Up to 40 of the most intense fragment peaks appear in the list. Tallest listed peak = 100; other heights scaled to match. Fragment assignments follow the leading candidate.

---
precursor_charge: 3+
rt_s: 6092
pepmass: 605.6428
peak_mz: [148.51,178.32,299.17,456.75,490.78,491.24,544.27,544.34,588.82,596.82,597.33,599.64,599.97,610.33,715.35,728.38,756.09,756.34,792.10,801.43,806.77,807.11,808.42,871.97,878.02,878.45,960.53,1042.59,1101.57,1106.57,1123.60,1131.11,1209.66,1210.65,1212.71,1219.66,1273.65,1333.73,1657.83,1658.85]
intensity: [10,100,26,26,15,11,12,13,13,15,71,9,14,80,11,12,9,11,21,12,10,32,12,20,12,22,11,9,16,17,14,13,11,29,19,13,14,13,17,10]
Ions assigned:
y10++: 544.27
z6: 715.35
b7: 728.38
c11: 1101.57
c16: 1657.83
prec-H2O+++: 599.64
prec-NH3+++: 599.97
Potential peptides:
1. LLDDTAVLAGDQADELR (prob. 60%)
2. none of these (prob. 40%)

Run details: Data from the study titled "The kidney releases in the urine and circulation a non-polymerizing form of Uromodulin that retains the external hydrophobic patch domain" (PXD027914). Proteolysis was carried out with trypsin. Acquired with EThcD fragmentation.